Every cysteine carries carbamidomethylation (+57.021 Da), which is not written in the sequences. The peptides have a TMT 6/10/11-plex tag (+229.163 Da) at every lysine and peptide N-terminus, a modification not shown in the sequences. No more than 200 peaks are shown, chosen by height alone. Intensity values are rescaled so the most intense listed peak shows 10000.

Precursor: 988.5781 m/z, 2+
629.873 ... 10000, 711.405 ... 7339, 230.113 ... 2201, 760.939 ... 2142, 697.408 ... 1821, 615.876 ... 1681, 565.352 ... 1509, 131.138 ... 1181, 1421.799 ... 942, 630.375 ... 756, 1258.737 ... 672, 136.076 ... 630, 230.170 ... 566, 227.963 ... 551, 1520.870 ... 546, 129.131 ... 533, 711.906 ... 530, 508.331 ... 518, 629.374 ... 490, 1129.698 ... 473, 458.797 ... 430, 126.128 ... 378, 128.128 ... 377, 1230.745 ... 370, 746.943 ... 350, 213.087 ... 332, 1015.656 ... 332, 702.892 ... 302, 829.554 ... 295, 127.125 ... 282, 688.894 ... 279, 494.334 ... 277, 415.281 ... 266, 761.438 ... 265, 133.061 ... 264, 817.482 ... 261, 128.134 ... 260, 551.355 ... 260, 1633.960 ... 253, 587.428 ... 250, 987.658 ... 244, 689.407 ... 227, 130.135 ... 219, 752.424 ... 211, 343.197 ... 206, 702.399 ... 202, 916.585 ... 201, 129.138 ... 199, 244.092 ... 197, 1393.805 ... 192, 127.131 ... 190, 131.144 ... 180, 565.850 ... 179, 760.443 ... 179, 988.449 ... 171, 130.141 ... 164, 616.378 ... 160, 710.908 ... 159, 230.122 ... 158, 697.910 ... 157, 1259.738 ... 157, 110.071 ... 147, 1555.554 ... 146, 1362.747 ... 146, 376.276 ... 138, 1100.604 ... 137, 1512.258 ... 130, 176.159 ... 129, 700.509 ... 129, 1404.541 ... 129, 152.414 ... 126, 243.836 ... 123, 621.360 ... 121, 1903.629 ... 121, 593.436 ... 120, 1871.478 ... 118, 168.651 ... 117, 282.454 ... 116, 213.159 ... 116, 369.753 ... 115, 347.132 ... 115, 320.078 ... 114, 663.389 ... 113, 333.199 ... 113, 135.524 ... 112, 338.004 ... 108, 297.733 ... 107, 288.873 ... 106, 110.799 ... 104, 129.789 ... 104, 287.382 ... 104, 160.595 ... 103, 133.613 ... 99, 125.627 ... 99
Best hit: KIESVNEYVLIPN (confidence 99%)
PTMs: only the fixed ones; Elemental formula: C85[13C]8H152N18[15N]2O26; Error: +1.0 ppm; Explained intensity: 76%; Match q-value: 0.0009
Annotated peaks:
mz,ion
133.06,y1
230.11,y2
343.20,y3
587.43,b1
700.51,b2
829.55,b3
916.59,b4
1015.66,b5
1129.70,b6
565.35,b6(2+)
1258.74,b7
629.87,b7(2+)
1421.80,b8
711.41,b8(2+)
1520.87,b9
760.94,b9(2+)
1633.96,b10
817.48,b10(2+)
213.09,y2-NH3
621.36,b7-NH3(2+)
702.40,b8-H2O(2+)
702.89,b8-NH3(2+)
752.42,b9-NH3(2+)
987.66,a5
1230.75,a7
1393.81,a8
213.16,VL internal
244.09,NE internal
136.08,immonium Y
230.17,tag ion
126.13,reporter ion
127.13,reporter ion
127.13,reporter ion
128.13,reporter ion
128.13,reporter ion
129.13,reporter ion
129.14,reporter ion
130.14,reporter ion
130.14,reporter ion
131.14,reporter ion
131.14,reporter ion
565.85,b6(2+) M+1
630.38,b7(2+) M+1
711.91,b8(2+) M+1
761.44,b9(2+) M+1
1259.74,b7 M+1

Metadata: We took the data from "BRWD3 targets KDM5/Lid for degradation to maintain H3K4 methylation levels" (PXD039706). Species: Drosophila melanogaster. Experimental condition: material: embryos; time: 18-24 h after egg laying; extract: anti-HA immunoprecipitation; mixed conditions: BRWD3-HA IP and Oregon-R control IP, 3 replicates each. Proteins were proteolysed with trypsin. Acquisition details: instrument Orbitrap Fusion, fragmentation HCD.